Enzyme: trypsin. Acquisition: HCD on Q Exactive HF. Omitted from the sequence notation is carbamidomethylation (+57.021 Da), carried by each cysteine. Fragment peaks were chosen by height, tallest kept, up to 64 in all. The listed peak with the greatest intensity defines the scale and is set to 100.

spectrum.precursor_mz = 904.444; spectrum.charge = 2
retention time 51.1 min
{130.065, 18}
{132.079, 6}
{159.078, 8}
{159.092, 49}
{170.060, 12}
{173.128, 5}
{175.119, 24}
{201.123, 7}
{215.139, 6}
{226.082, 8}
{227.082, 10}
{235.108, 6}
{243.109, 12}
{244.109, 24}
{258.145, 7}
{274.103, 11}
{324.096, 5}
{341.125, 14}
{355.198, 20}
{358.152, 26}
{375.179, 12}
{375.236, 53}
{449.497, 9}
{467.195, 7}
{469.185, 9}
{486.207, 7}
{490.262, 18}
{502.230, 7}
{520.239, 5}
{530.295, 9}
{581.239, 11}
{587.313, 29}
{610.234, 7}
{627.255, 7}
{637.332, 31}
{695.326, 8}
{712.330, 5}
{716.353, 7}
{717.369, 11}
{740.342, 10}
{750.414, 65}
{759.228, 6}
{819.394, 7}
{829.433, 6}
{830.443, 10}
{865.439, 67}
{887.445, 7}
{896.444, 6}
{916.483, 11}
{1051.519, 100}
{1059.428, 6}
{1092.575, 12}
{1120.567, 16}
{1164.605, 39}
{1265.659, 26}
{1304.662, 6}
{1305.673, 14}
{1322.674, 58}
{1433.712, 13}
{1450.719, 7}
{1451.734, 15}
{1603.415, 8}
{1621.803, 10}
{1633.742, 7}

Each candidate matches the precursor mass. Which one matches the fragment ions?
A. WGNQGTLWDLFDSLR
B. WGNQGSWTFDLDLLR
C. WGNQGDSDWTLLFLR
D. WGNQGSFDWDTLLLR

A, peptide WGNQGTLWDLFDSLR.

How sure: 99%
Ions assigned: 1051.519 -> y8; 865.439 -> y7; 750.414 -> y6; 1322.674 -> y11; 375.236 -> y3; 159.092 -> imm. W; 1164.605 -> y9; 637.332 -> y5; 1265.659 -> y10; 358.152 -> b3; 175.119 -> y1; 244.109 -> b2; 490.262 -> y4; 341.125 -> b3-NH3; 1433.712 -> y12-NH3; 243.109 -> int. NQ; 740.342 -> b7-NH3; 1621.803 -> y14; 469.185 -> b4-NH3; 486.207 -> b4; 201.123 -> int. SL; 1450.719 -> y12; 627.255 -> b6-NH3; 1304.662 -> y11-H2O; 215.139 -> int. TL; 173.128 -> int. SL-CO
Probably mixed in: SADFVVEAIGTEVGTLGFSIEGPSQAK/3 at m/z 903.79, with 159.078 -> b2; 274.103 -> b3; 520.239 -> b5; 530.295 -> y5; 587.313 -> y6; 716.353 -> y7; 1120.567 -> y11